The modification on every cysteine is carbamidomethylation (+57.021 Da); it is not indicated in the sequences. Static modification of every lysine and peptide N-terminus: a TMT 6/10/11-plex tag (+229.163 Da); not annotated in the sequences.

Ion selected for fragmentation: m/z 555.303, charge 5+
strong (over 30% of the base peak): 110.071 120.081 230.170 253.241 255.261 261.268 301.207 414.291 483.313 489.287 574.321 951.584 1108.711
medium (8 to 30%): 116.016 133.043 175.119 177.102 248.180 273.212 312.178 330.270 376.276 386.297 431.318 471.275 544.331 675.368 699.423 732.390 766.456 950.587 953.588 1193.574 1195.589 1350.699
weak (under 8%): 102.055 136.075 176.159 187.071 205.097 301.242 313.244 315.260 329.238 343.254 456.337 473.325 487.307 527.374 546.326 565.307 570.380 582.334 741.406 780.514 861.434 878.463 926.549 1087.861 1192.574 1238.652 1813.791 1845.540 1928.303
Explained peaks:
230.17  cleaved tag
414.29  b2
120.08  Imm-F
301.21  b1
110.07  Imm-H
574.32  b3
175.12  y1
133.04  Imm-C(cam)
544.33  int(GEK)
1350.70  y9
732.39  b5
386.30  a2
675.37  b4
273.21  a1
312.18  y2
102.06  Imm-E
861.43  b6
546.33  a3
First choice: ALCTGEKGFGFQDSKFHR
Match confidence: secure
Molecular formula: C116[13C]12H197N30[15N]3O33S; Calculated mass: 2771.4786 Da; Matched intensity: 41%; Protein match: Peptidyl-prolyl cis-trans isomerase (MGAL_10B026660, A0A8B6BIH5); Organism: Mytilus galloprovincialis; Neutral mass: 2771.479 Da; Residues whose order the peaks leave open: K7-F9, G10-F16

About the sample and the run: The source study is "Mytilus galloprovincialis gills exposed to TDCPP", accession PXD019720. Source organism: Mytilus galloprovincialis. The sample: run type: fraction series; material: gills; mixed conditions: control, solvent control (acetone) and TDCPP 10 µg/L at 7 and 28 days; extract: high pH reversed-phase peptide fraction; fraction: fraction 7. The enzyme used for digestion was trypsin. The mass spectrometer used for acquisition was LTQ Orbitrap Elite.